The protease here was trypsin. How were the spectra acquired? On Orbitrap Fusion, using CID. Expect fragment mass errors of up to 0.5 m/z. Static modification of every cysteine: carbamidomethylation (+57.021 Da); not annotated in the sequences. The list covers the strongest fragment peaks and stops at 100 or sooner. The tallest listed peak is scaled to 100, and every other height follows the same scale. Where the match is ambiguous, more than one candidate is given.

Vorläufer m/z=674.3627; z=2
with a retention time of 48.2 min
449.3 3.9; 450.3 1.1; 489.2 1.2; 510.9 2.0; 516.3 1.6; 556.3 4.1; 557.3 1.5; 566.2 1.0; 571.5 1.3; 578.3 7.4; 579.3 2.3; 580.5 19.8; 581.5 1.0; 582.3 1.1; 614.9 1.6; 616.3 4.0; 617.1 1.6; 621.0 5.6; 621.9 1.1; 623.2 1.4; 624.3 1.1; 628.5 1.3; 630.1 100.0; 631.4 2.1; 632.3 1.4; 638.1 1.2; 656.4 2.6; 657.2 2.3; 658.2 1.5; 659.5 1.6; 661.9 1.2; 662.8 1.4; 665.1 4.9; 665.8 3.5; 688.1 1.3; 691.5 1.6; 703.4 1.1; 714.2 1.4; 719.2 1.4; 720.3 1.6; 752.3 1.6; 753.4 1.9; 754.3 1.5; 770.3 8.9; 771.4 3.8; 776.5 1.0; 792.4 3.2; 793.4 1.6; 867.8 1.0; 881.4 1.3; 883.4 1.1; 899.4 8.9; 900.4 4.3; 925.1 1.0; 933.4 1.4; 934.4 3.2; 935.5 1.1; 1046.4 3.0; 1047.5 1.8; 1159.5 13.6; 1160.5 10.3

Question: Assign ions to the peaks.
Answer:
| m/z | ion |
|---|---|
| 449.3 | y4 |
| 450.3 | y4 isotope |
| 556.3 | b5 |
| 557.3 | b5 isotope |
| 578.3 | y5 |
| 579.3 | y5 isotope |
| 657.2 | b6 |
| 770.3 | b7 |
| 771.4 | b7 isotope |
| 792.4 | y7 |
| 793.4 | y7 isotope |
| 899.4 | b8 |
| 900.4 | b8 isotope |
| 1046.4 | b9 |
| 1047.5 | b9 isotope |
| 1159.5 | b10 |
| 1160.5 | b10 isotope |

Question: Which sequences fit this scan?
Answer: LQEGQTLEFLVA
Match confidence: 99%
Alternatives: none close

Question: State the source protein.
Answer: Laminin subunit beta-2 (LAMB2, P55268), residues 602 to 613.

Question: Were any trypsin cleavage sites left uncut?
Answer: There are none.

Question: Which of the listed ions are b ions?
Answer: b5, b6, b7, b8, b9 and b10.